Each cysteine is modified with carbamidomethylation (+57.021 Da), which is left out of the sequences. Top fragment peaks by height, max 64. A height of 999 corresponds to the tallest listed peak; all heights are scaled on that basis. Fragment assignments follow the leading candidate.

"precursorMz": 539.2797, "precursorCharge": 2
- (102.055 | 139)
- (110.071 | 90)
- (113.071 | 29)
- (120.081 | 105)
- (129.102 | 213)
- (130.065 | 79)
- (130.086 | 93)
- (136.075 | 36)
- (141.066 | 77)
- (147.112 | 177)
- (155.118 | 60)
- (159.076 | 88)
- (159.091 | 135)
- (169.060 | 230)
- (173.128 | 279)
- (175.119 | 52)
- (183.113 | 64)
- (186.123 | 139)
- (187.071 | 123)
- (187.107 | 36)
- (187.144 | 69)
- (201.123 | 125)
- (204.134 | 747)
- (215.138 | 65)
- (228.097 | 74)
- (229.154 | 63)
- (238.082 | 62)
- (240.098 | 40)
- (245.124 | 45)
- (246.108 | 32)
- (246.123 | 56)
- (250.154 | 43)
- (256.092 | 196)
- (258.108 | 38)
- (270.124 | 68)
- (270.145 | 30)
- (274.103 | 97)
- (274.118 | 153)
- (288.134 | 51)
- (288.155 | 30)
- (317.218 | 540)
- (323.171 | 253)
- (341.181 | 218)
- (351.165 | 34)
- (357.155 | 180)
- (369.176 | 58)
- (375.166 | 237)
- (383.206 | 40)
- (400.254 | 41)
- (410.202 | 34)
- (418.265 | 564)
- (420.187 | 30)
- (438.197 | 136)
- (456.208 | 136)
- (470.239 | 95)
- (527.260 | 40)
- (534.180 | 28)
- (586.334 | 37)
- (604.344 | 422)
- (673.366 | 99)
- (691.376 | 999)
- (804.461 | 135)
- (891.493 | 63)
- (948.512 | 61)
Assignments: y1 +K 147.112, y2 +G 204.134, y3 +L 317.218, y4 +T 418.265, y5 +W 604.344, y6 +S 691.376, y7 +L 804.461, y8 +S 891.493, y9 +G 948.512, b2 +EG 187.071, b3 +S 274.103, y1-18 129.102, y1-17 130.086, y2-18 186.123, y2-17 187.107, y4-18 400.254, y5-18 586.334, y6-18 673.366, b2-18 169.060, b3-18 256.092, b4-18 369.176, b5-18 456.208, a1 102.055, a2 159.076, a3 246.108, int. SL-28 173.128, int. SL-18 183.113, int. TL-28 187.144, int. SL 201.123, int. TL 215.138, int. SW-28 246.123, int. WT-18 270.124, int. SLS-18 270.145, int. SW 274.118, int. WT 288.134, int. SLS 288.155, int. SWT-18 357.155, int. SWT 375.166, Imm-W 159.091
Interpretation: EGSLSWTLGK (prob. 99%)
Mods: none
Theoretical neutral mass: 1076.5502 Da
Precursor error: -5.0 ppm
Backbone bonds with an ion: 9 of 9
Protein match: Aminomethyltransferase, mitochondrial (AMT, P48728)
Residues: 285-294

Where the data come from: The biological source of the sample is Homo sapiens. Recorded for this sample: clinical group: histologically normal; time: adult; material: liver; extract: basic reversed-phase peptide fractionation; method: basic reversed-phase fractionation, LTQ Orbitrap Velos; fraction: 12. Frag. method: HCD.